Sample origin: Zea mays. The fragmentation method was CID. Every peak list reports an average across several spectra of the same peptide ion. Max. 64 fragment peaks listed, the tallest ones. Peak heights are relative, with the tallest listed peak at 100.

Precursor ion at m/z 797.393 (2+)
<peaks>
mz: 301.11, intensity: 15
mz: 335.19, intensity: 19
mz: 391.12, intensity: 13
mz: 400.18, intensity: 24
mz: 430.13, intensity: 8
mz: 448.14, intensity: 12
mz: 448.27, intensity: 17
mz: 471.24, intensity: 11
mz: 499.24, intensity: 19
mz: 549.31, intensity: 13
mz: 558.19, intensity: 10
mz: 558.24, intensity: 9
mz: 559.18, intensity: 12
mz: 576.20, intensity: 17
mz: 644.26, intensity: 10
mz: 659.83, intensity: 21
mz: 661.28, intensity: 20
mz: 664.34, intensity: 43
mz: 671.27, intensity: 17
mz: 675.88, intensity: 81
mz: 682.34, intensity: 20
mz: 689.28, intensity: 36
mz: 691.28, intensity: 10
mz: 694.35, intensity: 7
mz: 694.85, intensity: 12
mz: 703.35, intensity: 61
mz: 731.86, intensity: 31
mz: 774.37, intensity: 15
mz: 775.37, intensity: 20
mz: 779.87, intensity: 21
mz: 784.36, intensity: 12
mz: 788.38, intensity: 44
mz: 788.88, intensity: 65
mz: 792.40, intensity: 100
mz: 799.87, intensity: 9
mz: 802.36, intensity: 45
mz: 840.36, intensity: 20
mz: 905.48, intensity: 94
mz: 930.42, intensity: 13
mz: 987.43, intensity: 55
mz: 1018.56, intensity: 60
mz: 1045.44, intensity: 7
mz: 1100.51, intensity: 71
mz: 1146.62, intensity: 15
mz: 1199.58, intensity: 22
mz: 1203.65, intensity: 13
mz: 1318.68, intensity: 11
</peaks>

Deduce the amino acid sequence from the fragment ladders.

The uncharged mass of the precursor at m/z 797.393 (2+) is 1592.771 Da.

y ladder, starting at 19.018 for water plus a proton, read from the C-terminus:
y? 335.19: +316.17 = a gap, left open
y? 448.27: +113.08 = L/I
y? 549.31: +101.04 = T
y? 664.34: +115.03 = D
y? 792.40: +128.06 = Q
y? 905.48: +113.08 = L/I
y? 1018.56: +113.08 = L/I
y? 1146.62: +128.06 = Q
y? 1203.65: +57.03 = G
y? 1318.68: +115.03 = a gap consistent with D
From: last y ion; to: whole peptide (MH+); difference: 275.10 = a gap consistent with M(+15.99) + Q

The b series goes from the N-terminus, and its starting value is a proton (1.007):
b? 391.12: +390.11 = a gap, left open
b? 448.14: +57.02 = G
b? 576.20: +128.06 = Q
b? 689.28: +113.08 = L/I
b? 802.36: +113.08 = L/I
b? 930.42: +128.06 = Q
b? 1045.44: +115.02 = D

The steps fix [275.10][115.03]GQLLQDTL[316.17], where a mass stands for residues that they leave open. Leu and Ile weigh the same, so both are written L.

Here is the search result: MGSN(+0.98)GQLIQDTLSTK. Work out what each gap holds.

275.10 = MGS (calculated 275.094)
115.03 = N(+0.98) (calculated 115.027)
316.17 = STK (calculated 316.175)
Its calculated mass is 1592.772 Da, and the precursor gives 1592.771.

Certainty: 99%
Fragment matches: 301.11: N(+0.98)GQ internal, 335.19: y(3), 391.12: b(4), 430.13: b(5)-18, 448.14: b(5), 448.27: y(4), 549.31: y(5), 558.19: b(6)-18, 559.18: b(6)-17, 576.20: b(6), 659.83: y(12)^2, 661.28: a(7), 664.34: y(6), 671.27: b(7)-18, 689.28: b(7), 694.35: y(13)-18^2, 694.85: y(13)-17^2, 703.35: y(13)^2, 731.86: y(14)^2, 774.37: a(8), 775.37: y(7)-17, 784.36: b(8)-18, 788.38: p-18^2, 788.88: p-17^2, 792.40: y(7), 802.36: b(8), 905.48: y(8), 930.42: b(9), 1018.56: y(9), 1045.44: b(10), 1146.62: y(10), 1203.65: y(11), 1318.68: y(12)